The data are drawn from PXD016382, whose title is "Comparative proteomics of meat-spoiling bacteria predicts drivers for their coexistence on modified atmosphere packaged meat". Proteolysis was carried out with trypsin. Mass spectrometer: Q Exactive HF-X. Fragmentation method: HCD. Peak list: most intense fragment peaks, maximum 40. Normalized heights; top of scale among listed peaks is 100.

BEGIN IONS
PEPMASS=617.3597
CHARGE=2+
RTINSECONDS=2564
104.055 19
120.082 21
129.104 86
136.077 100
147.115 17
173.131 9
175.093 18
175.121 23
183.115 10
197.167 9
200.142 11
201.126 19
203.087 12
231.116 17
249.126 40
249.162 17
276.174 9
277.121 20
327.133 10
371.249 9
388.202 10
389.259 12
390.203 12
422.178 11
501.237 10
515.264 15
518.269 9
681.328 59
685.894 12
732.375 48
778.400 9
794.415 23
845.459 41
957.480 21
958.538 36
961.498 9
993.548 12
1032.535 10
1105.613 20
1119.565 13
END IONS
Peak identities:
y1 +R 175.121
y7 732.375
y8 +L 845.459
y9 +I 958.538
y10 +F 1105.613
b2 +KF 276.174
b3 +I 389.259
b3-H2O 371.249
Imm-F 120.082
Suggested sequence: KFILGTDNIGR
Confidence: 99%
Molecular formula: C55H92N16O16
Precursor mass error: +13.9 ppm
Matched intensity: 25%
Cleavages seen: 5 of 10
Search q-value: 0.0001
Neutral mass: 1232.705 Da
Probably co-isolated: EFYIYQQDK [z=2] - y1 147.115, b2 277.121, y3 390.203, y5 681.328, y6 794.415, y7 957.480